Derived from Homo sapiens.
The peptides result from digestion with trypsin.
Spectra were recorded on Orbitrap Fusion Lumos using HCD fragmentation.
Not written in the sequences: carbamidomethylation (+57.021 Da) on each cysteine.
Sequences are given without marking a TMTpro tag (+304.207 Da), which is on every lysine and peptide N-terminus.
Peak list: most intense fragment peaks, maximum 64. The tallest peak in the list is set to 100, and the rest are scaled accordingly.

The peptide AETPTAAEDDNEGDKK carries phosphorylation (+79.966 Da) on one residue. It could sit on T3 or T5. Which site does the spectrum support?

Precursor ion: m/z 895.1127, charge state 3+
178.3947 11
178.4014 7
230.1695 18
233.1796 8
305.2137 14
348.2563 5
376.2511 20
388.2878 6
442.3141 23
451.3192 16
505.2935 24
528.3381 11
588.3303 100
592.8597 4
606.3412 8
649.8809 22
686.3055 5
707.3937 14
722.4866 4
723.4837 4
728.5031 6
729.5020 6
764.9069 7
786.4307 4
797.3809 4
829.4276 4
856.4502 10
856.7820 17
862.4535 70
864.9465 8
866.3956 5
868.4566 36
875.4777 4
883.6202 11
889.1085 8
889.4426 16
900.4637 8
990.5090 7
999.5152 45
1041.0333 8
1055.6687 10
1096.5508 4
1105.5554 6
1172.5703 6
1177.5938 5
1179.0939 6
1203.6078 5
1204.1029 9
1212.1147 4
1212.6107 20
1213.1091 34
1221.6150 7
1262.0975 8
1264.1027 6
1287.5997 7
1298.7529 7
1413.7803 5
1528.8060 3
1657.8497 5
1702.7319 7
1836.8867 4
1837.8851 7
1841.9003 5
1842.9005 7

The site of modification is T3; the peptide is AET(+79.97)PTAAEDDNEGDKK. There is a fit between b3 at 686.3055 and y13++ at 999.5152 and T3, and none between b3 at 686.3055 and y13++ at 999.5152 and T5.

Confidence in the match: 98%
Peaks accounted for:
y1	451.3192
y2	883.6202
y2++	442.3141
y4	1055.6687
y4++	528.3381
y5++	592.8597
y6	1298.7529
y6++	649.8809
y7	1413.7803
y7++	707.3937
y8	1528.8060
y8++	764.9069
y9	1657.8497
y9++	829.4276
y10++	864.9465
y11++	900.4637
y13++	999.5152
b1	376.2511
b2	505.2935
b3	686.3055
y13-H2O++	990.5090
y14-H3PO4++	1041.0333
y15-H3PO4++	1105.5554
b3-H3PO4	588.3303
b5-H3PO4	786.4307
b5-H2O	866.3956
b9-H3PO4	1172.5703
b10-H3PO4	1287.5997
b14-H3PO4	1702.7319
a1	348.2563
p-H3PO4+++	862.4535
p-H2O+++	889.1085
p-NH3+++	889.4426
whole tag	305.2137